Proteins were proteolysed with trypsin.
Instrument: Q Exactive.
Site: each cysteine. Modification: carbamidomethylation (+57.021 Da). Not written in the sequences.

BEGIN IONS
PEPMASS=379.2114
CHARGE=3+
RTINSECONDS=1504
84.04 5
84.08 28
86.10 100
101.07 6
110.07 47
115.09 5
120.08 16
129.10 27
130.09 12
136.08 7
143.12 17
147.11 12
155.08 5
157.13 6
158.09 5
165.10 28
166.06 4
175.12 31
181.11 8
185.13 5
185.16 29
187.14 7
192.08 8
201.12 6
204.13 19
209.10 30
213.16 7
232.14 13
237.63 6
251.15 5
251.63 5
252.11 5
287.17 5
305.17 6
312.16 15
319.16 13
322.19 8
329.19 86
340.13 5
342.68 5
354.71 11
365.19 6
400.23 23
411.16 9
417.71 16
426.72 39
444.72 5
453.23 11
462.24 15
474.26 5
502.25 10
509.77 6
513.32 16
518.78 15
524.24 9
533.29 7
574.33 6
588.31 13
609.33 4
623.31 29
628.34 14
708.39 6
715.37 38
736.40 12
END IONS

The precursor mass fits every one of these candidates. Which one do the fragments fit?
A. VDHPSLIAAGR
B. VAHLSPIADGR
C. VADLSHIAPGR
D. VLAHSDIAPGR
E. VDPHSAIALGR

D, i.e. VLAHSDIAPGR. Matching b and y ions: 3 for A, 5 for B, 10 for C, 15 for D and 3 for E.

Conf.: very high, 99%
Fragment assignments: 86.10 = imm(L/I) | 110.07 = imm(H) | 155.08 = internal PG | 157.13 = internal LA-CO | 158.09 = y1-NH3 | 165.10 = y3(2+) | 175.12 = y1 | 181.11 = internal AH-CO | 185.13 = internal LA | 185.16 = a2 | 209.10 = internal AH | 213.16 = b2 | 232.14 = y2 | 312.16 = b6(2+) | 322.19 = internal LAH | 329.19 = y3 | 340.13 = internal HSD | 400.23 = y4 | 411.16 = internal AHSD | 417.71 = y8-H2O(2+) | 426.72 = y8(2+) | 453.23 = y9-H2O(2+) | 462.24 = y9(2+) | 509.77 = y10-H2O(2+) | 513.32 = y5 | 518.78 = y10(2+) | 623.31 = b6 | 628.34 = y6 | 715.37 = y7 | 736.40 = b7